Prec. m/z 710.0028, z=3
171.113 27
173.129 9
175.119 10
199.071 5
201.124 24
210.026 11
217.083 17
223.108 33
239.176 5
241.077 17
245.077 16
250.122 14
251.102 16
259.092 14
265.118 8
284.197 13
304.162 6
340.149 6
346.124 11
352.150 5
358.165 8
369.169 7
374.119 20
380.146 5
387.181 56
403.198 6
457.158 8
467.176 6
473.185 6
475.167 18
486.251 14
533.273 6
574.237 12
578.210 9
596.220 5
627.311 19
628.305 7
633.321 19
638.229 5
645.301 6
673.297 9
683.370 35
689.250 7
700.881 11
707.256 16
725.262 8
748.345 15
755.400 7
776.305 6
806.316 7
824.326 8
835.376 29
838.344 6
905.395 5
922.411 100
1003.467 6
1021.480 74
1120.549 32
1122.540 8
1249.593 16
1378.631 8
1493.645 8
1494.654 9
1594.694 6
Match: GIISYTDEEVVSSDFVHCK
How sure: 99%
Modifications: none; Elemental formula: C93H142N22O33S; Calculated monoisotopic mass: 2126.9830 Da; Error: +1.7 ppm; Intensity explained: 73%; Bond coverage: 15 of 18; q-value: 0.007; Measured neutral mass: 2126.987 Da; Stretches of unproven order: G1-I2, S4-Y5, C18-K19
Explained peaks: y2 = 250.122, y3 = 387.181, y4 = 486.251, y5 = 633.321, y6 = 748.345, y7 = 835.376, y8 = 922.411, y9 = 1021.480, y10 = 1120.549, y11 = 1249.593, y12 = 1378.631, y13 = 1493.645, y14 = 1594.694, b2 = 171.113, b3 = 284.197, y3-H2O = 369.169, y8-NH3 = 905.395, y9-H2O = 1003.467, internal IS-CO = 173.129, internal TD-H2O = 199.071, internal IS = 201.124, internal TD = 217.083, internal SY-CO = 223.108, internal HC = 241.077, internal DE = 245.077, internal SY = 251.102, internal EE = 259.092, internal YT = 265.118, internal TDE = 346.124, internal SYT = 352.150, internal DEE = 374.119, internal YTD = 380.146, internal SYTD = 467.176, internal DEEV = 473.185, internal TDEE = 475.167, y13 isotope = 1494.654

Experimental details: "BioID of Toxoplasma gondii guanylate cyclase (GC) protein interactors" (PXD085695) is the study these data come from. Species sampled: Toxoplasma gondii RH. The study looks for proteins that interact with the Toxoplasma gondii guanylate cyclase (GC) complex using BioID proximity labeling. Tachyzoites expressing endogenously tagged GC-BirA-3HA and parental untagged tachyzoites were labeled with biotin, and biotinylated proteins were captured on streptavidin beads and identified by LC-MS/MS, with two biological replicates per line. Experimental condition: strain: RH; material: tachyzoites (purified from human foreskin fibroblasts); treatment: biotin 160 µM; time: 18 h; medium: D10 medium on human foreskin fibroblasts; extract: streptavidin pull-down of biotinylated proteins, on-bead trypsin digest. Proteolysis: trypsin. What were the spectra measured on? Q Exactive.